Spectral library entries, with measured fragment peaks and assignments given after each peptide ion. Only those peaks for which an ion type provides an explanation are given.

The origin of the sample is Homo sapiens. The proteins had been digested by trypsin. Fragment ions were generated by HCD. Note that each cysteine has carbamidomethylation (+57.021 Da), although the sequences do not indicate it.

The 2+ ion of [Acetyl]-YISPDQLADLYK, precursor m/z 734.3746
157.097 0.03 [internal SP-CO]
173.128 0.10 [internal IS-CO]
178.086 0.87 [a(1)+]
185.092 0.04 [internal SP]
185.128 0.02 [internal LA]
201.123 0.11 [internal IS]
213.087 0.06 [internal PD]
291.170 1.00 [a(2)+]
300.155 0.05 [internal LAD]
301.156 0.09 [b(2)-H2O+]
310.176 0.10 [y(2)+]
319.165 0.26 [b(2)+]
341.145 0.11 [internal PDQ]
388.187 0.07 [b(3)-H2O+]
406.197 0.06 [b(3)+]
423.261 0.09 [y(3)+]
428.178 0.04 [internal SPDQ]
525.264 0.06 [internal PDQLA]
531.777 0.12 [y(9)++]
538.288 0.11 [y(4)+]
575.292 0.09 [y(10)++]
609.325 0.17 [y(5)+]
640.291 0.13 [internal PDQLAD]
722.408 0.10 [y(6)+]
833.437 0.08 [y(7)-NH3+]
850.474 0.12 [y(7)+]
948.465 0.04 [y(8)-NH3+]
965.494 0.19 [y(8)+]
1062.546 0.47 [y(9)+]
1149.580 0.66 [y(10)+]
ID confidence: 0.99

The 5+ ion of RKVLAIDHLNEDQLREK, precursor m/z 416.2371
129.102 0.64 [y(1)-H2O+]
130.086 0.27 [y(1)-NH3+]
147.112 0.30 [y(1)+]
157.133 0.93 [internal LA-CO]
183.634 0.60 [b(3)-H2O++]
185.128 0.31 [internal LA]
192.639 0.28 [b(3)++]
225.097 0.22 [internal DH-CO]
249.181 0.26 [b(4)++]
251.149 0.22 [internal HL]
253.092 0.81 [internal DH]
268.176 0.28 [b(2)-NH3+]
285.202 0.98 [b(2)+]
328.197 0.18 [y(5)-H2O++]
328.688 0.42 [y(5)-NH3++]
356.276 1.00 [a(3)+]
366.176 0.54 [internal IDH]
384.270 0.74 [b(3)+]
394.715 0.16 [y(6)++]
398.754 0.34 [b(7)++]
427.888 0.27 [y(10)+++]
432.255 0.55 [y(3)+]
437.213 0.18 [internal AIDH]
450.231 0.21 [y(7)-H2O++]
459.236 0.16 [y(7)++]
466.230 0.28 [y(11)+++]
466.564 0.30 [y(11)+++ iso1]
467.283 0.82 [b(8)++]
503.924 0.27 [y(12)+++]
507.745 0.16 [y(8)-NH3++]
516.258 0.44 [y(8)++]
527.604 0.27 [y(13)+++]
545.338 0.62 [y(4)+]
568.390 0.27 [b(5)+]
572.800 0.28 [y(9)++]
641.329 0.45 [y(10)++]
656.370 0.32 [y(5)-NH3+]
673.396 0.64 [y(5)+]
689.838 0.19 [y(11)-H2O++]
690.333 0.22 [y(11)-NH3++]
698.842 0.60 [y(11)++]
755.384 0.26 [y(12)++]
788.424 0.49 [y(6)+]
790.902 0.29 [y(13)++]
796.501 0.47 [b(7)+]
917.466 0.30 [y(7)+]
1031.508 0.46 [y(8)+]
1144.593 0.29 [y(9)+]
ID confidence: 0.99